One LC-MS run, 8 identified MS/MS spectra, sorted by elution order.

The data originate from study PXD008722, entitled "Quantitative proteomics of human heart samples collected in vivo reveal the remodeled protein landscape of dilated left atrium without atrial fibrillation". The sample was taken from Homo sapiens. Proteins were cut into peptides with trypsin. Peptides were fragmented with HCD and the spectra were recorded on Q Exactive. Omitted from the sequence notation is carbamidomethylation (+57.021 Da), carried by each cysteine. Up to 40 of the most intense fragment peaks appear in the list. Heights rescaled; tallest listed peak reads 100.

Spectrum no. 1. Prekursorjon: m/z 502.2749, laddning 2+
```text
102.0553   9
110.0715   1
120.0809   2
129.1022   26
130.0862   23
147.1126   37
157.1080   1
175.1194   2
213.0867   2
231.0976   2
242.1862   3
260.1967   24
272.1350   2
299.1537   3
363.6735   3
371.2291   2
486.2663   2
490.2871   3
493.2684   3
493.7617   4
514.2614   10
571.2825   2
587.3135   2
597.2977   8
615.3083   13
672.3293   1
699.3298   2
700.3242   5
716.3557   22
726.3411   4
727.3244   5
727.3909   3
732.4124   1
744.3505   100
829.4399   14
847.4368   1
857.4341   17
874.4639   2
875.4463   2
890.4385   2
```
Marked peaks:
744.3505 → b6+
147.1126 → y1+
129.1022 → y1-H2O+
260.1967 → y2+
130.0862 → y1-NH3+
716.3557 → a6+
857.4341 → b7+
829.4399 → a7+
615.3083 → b5+
514.2614 → b4+
102.0553 → imm. E
597.2977 → b5-H2O+
727.3244 → b6-NH3+
726.3411 → b6-H2O+
493.7617 → p-NH3++
363.6735 → b6-H2O++
493.2684 → p-H2O++
242.1862 → y2-H2O+
490.2871 → y4+
299.1537 → b5-H2O++
272.1350 → b2+
486.2663 → a4+
587.3135 → a5+
371.2291 → y3-H2O+
231.0976 → int. ET
213.0867 → int. ET-H2O
732.4124 → y6+
847.4368 → y7+
Ranking:
- RDLETEIK [99%]
PTMs: none
Mass error: +0.7 ppm
Organism: Homo sapiens
Neutral mass: 1002.535 Da
Residues whose order the peaks leave open: L3-E4

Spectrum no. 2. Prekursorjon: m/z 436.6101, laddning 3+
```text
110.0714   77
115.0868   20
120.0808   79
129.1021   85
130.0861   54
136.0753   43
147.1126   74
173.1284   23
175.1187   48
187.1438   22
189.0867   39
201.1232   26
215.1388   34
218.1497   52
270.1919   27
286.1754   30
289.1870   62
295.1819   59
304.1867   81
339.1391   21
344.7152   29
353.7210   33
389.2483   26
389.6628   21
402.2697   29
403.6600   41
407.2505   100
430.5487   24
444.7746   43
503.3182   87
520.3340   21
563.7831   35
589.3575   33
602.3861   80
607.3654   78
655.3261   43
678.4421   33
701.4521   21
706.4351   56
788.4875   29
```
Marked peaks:
407.2505 → b3+
503.3182 → y5+
129.1021 → y1-H2O+
304.1867 → b5++
602.3861 → y6+
607.3654 → b5+
110.0714 → imm. H
147.1126 → y1+
289.1870 → y3+
295.1819 → b5-H2O++
706.4351 → b6+
130.0861 → y1-NH3+
218.1497 → y2+
444.7746 → b8-H2O++
215.1388 → int. TL
353.7210 → b6++
589.3575 → b5-H2O+
678.4421 → a6+
286.1754 → int. SVV
402.2697 → y4+
344.7152 → b6-H2O++
788.4875 → y8+
270.1919 → b2+
201.1232 → y2-NH3+
187.1438 → int. TL-CO
520.3340 → b4+
701.4521 → y7+
Ranking:
- LRHLSVVTLAAK [99%]
PTMs: none
Mass error: -0.0 ppm
Organism: Homo sapiens
Neutral mass: 1306.808 Da
Residues whose order the peaks leave open: L1-R2

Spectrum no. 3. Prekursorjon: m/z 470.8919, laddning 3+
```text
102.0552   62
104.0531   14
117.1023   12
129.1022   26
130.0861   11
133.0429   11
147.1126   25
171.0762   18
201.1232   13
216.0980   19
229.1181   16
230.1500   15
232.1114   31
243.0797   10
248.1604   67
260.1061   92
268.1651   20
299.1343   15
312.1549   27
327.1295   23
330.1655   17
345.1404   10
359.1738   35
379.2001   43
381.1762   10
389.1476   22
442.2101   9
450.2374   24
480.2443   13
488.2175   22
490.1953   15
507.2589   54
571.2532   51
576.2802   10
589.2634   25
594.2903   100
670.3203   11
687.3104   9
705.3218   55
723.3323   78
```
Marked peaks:
594.2903 → y6+
260.1061 → b2+
723.3323 → y7+
248.1604 → y2+
102.0552 → imm. E
705.3218 → y7-H2O+
507.2589 → y5+
571.2532 → b5-H2O+
379.2001 → y3+
359.1738 → b3+
232.1114 → a2+
312.1549 → int. VET-H2O
129.1022 → y1-H2O+
147.1126 → y1+
589.2634 → b5+
450.2374 → y4+
389.1476 → int. CVE
488.2175 → b4+
216.0980 → int. SGA
330.1655 → int. VET
229.1181 → int. VE
490.1953 → int. CVET
230.1500 → y2-H2O+
104.0531 → imm. M
201.1232 → int. TV
670.3203 → b6-H2O+
133.0429 → imm. C(cam)
130.0861 → y1-NH3+
576.2802 → y11++
345.1404 → int. ESGA
Ranking:
- VCVETVESGAMTK [99%]
PTMs: only the fixed ones
Mass error: +0.6 ppm
Organism: Homo sapiens
Neutral mass: 1409.654 Da
Residues whose order the peaks leave open: V1-C2

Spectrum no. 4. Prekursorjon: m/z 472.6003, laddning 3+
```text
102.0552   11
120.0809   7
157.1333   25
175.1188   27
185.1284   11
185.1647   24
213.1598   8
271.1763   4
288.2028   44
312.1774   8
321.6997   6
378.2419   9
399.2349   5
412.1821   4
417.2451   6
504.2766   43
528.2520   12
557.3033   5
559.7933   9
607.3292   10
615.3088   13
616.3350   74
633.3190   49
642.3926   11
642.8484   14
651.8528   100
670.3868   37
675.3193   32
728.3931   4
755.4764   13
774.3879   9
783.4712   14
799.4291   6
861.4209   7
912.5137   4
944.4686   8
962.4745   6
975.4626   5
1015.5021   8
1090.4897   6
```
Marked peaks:
651.8528 → y11++
616.3350 → y10++
633.3190 → y5+
288.2028 → y2+
504.2766 → y4+
670.3868 → b6+
175.1188 → y1+
157.1333 → a2+
642.8484 → y11-H2O++
783.4712 → b7+
755.4764 → a7+
615.3088 → y5-H2O+
642.3926 → a6+
185.1284 → b2+
102.0552 → imm. E
607.3292 → y10-H2O++
559.7933 → y9++
944.4686 → y8-H2O+
417.2451 → y3+
962.4745 → y8+
399.2349 → y3-H2O+
728.3931 → y6-H2O+
271.1763 → y2-NH3+
912.5137 → b8+
Ranking:
- LAIRESIESEIR [99%]
PTMs: none
Mass error: +0.8 ppm
Organism: Homo sapiens
Neutral mass: 1414.779 Da
Residues whose order the peaks leave open: E5-S6

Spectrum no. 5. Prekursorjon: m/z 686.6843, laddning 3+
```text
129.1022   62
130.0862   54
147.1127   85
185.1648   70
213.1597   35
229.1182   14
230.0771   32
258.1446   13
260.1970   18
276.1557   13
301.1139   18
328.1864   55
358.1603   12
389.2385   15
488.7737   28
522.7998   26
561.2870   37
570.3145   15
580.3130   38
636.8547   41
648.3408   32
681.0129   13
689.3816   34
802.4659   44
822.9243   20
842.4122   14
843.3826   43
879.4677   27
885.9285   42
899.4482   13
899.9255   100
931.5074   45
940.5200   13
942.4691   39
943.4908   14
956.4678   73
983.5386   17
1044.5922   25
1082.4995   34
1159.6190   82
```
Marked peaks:
899.9255 → b18++
147.1127 → y1+
956.4678 → b19++
129.1022 → y1-H2O+
130.0862 → y1-NH3+
843.3826 → b17++
1082.4995 → b11+
648.3408 → y19+++
230.0771 → b3+
488.7737 → y9++
879.4677 → y16++
822.9243 → y15++
301.1139 → b4+
260.1970 → y2+
943.4908 → y18++
681.0129 → p-NH3+++
Ranking:
- DGGALGRGPWDSSDRSALLK [90%]
PTMs: none
Mass error: +1.0 ppm
Organism: Homo sapiens
Neutral mass: 2057.031 Da
Residues whose order the peaks leave open: G6-D11, S12-A17
Looks chimeric with: VLDLELKGDIEK [z=2] - b2+ 213.1597, y2+ 276.1557, b3+ 328.1864, y3+ 389.2385, y5+ 561.2870, b5+ 570.3145, y6+ 689.3816, y7+ 802.4659, y8+ 931.5074, b9+ 983.5386, y9+ 1044.5922, y10+ 1159.6190

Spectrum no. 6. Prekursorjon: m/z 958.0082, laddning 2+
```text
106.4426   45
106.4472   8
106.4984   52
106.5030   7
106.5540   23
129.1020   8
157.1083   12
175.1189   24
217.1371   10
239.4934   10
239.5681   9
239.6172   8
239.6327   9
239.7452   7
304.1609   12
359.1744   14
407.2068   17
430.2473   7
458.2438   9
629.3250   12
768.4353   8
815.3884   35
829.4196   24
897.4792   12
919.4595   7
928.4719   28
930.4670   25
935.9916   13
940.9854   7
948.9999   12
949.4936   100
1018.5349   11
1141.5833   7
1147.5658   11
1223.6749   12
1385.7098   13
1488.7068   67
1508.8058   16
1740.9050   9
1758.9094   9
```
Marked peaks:
949.4936 → p-NH3++
175.1189 → y1+
407.2068 → y3+
1508.8058 → b14+
948.9999 → p-H2O++
157.1083 → y1-H2O+
897.4792 → b7+
1223.6749 → b11+
1018.5349 → y10+
1758.9094 → y16+
1740.9050 → b16+
768.4353 → b6+
919.4595 → y9+
Ranking:
- RQLLQEEVGAVGVETMR [90%]
PTMs: none
Mass error: +1.3 ppm
Organism: Homo sapiens
Neutral mass: 1914.002 Da
Residues whose order the peaks leave open: Q2-E6, G9-V11, G12-E14, T15-M16

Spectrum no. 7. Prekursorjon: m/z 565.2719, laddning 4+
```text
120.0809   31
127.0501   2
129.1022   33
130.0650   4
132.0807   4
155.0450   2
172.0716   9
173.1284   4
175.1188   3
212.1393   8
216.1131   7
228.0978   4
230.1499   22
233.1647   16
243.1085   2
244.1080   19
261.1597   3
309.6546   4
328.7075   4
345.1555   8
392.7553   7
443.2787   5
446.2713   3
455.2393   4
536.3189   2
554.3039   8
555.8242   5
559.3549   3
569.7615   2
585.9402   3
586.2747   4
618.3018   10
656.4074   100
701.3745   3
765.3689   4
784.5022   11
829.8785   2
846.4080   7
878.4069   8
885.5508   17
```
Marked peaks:
120.0809 → imm. F
233.1647 → a2+
618.3018 → y5+
554.3039 → y5-CH4SO+
878.4069 → y14++
846.4080 → y14-CH4SO++
309.6546 → y5++
586.2747 → y14+++ isotope
765.3689 → y6+
585.9402 → y14+++
701.3745 → y6-CH4SO+
175.1188 → y1+
261.1597 → b2+
829.8785 → y13++
243.1085 → int. GNA
Ranking:
- FLGNAPCGHYTFKFPQAM(ox)R [90%]
PTMs: oxidation on M18
Mass error: +1.1 ppm
Organism: Homo sapiens
Neutral mass: 2257.058 Da
Residues whose order the peaks leave open: F1-L2, G3-A5, C7-K13, P15-M18

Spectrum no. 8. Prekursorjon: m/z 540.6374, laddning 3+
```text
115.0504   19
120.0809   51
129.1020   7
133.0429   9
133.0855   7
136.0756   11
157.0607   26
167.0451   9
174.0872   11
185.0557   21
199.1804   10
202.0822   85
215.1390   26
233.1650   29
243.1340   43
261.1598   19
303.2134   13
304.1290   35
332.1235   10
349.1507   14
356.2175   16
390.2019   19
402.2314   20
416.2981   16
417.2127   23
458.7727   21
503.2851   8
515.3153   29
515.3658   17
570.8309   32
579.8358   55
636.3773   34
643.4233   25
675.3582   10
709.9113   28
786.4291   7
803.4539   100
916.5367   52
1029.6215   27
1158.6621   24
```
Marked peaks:
803.4539 → y6+
202.0822 → b2+
579.8358 → y9++
916.5367 → y7+
120.0809 → imm. F
243.1340 → int. LE
636.3773 → y10++
570.8309 → y9-H2O++
515.3153 → y8++
233.1650 → int. FL-CO
709.9113 → y11++
1029.6215 → y8+
215.1390 → int. LE-CO
643.4233 → y5+
1158.6621 → y9+
458.7727 → y7++
185.0557 → b2-NH3+
402.2314 → y6++
390.2019 → int. FLE
261.1598 → int. FL
515.3658 → y4+
416.2981 → y3+
356.2175 → int. LEL
349.1507 → b3+
303.2134 → y2+
174.0872 → a2+
332.1235 → b3-NH3+
133.0429 → imm. C(cam)
503.2851 → int. FLEL
129.1020 → y1-H2O+
786.4291 → y6-NH3+
Ranking:
- SNFLELICQVLRK [99%]
PTMs: only the fixed ones
Mass error: +2.4 ppm
Organism: Homo sapiens
Neutral mass: 1618.890 Da
Residues whose order the peaks leave open: S1-N2, R12-K13